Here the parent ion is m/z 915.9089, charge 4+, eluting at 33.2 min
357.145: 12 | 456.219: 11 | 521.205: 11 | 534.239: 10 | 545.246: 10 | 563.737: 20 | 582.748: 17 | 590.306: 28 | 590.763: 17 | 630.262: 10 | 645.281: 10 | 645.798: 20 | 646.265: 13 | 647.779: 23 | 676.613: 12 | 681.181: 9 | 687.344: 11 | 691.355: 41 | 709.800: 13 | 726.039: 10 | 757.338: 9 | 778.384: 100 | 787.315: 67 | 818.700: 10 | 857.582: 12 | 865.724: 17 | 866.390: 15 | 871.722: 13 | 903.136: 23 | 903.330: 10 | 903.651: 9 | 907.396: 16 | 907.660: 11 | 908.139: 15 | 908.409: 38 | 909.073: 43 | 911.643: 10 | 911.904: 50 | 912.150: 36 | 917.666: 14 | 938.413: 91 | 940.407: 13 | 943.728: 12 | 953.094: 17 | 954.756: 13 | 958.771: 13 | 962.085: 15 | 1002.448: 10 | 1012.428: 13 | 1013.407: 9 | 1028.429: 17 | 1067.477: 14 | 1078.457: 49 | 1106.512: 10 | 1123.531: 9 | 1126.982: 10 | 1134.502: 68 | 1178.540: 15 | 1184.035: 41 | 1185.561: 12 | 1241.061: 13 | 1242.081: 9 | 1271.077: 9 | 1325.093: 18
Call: C[Carbamidomethyl]IHSSAMPQNYQDSLGHEVIVNNQC[Carbamidomethyl]STN[Deamidated]SLQK
Confidence: 35%
Close rivals: C[Carbamidomethyl]IHSSAMPQNYQDSLGHEVIVNNQC[Carbamidomethyl]STNSLQ[Deamidated]K (confidence 20%)
Observed mass: 3659.606 Da
Assigned peaks (best match):
357.145: 12 int. NNQ | 456.219: 11 int. VNNQ | 521.205: 11 n/a | 534.239: 10 n/a | 545.246: 10 n/a | 563.737: 20 b10++ | 582.748: 17 n/a | 590.306: 28 y5 | 590.763: 17 y10++ | 630.262: 10 n/a | 645.281: 10 b11++ | 645.798: 20 n/a | 646.265: 13 n/a | 647.779: 23 y11++ | 676.613: 12 n/a | 681.181: 9 n/a | 687.344: 11 n/a | 691.355: 41 y6 | 709.800: 13 n/a | 726.039: 10 n/a | 757.338: 9 n/a | 778.384: 100 y7 | 787.315: 67 b7 | 818.700: 10 n/a | 857.582: 12 n/a | 865.724: 17 b23+++ | 866.390: 15 n/a | 871.722: 13 n/a | 903.136: 23 n/a | 903.330: 10 n/a | 903.651: 9 n/a | 907.396: 16 n/a | 907.660: 11 n/a | 908.139: 15 n/a | 908.409: 38 b24+++ | 909.073: 43 n/a | 911.643: 10 precursor-NH3++++ | 911.904: 50 n/a | 912.150: 36 n/a | 917.666: 14 n/a | 938.413: 91 y8 | 940.407: 13 n/a | 943.728: 12 n/a | 953.094: 17 n/a | 954.756: 13 n/a | 958.771: 13 y25+++ | 962.085: 15 n/a | 1002.448: 10 y26+++ | 1012.428: 13 b9 | 1013.407: 9 n/a | 1028.429: 17 b18++ | 1067.477: 14 n/a | 1078.457: 49 n/a | 1106.512: 10 n/a | 1123.531: 9 n/a | 1126.982: 10 n/a | 1134.502: 68 b20++ | 1178.540: 15 n/a | 1184.035: 41 b21++ | 1185.561: 12 n/a | 1241.061: 13 b22++ | 1242.081: 9 n/a | 1271.077: 9 n/a | 1325.093: 18 y23++

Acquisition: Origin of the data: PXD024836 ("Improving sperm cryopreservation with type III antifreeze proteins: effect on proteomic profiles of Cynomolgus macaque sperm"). Experimental condition: organism: Macaca fascicularis; material: sperm. Enzyme used for proteolysis: trypsin. Source instrument: timsTOF Pro.